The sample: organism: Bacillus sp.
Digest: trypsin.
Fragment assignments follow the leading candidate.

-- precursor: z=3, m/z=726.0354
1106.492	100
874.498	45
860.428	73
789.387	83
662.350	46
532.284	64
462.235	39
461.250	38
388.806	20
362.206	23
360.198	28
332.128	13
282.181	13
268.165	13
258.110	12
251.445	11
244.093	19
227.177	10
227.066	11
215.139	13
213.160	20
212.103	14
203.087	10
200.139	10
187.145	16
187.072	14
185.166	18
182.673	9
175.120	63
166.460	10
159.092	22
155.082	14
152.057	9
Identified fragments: 175.12 y1, 360.20 y3, 461.25 y4, 532.28 y5, 789.39 y7, 860.43 y8, 1106.49 y10, 212.10 b2-H2O, 185.17 int. LV-CO, 187.15 int. TI-CO, 203.09 int. MA, 213.16 int. LV, 215.14 int. TI, 258.11 int. EQ, 332.13 int. MAE
Assignment: QTIETIATLVDMAEQATGQR, probability 90%
Modified residues: none
Matched intensity: 63%
Bond coverage: 7 of 19
Precursor neutral mass: 2175.084 Da
Order taken from the database: Q1-V10, D11-M12, E14-Q15, G18-Q19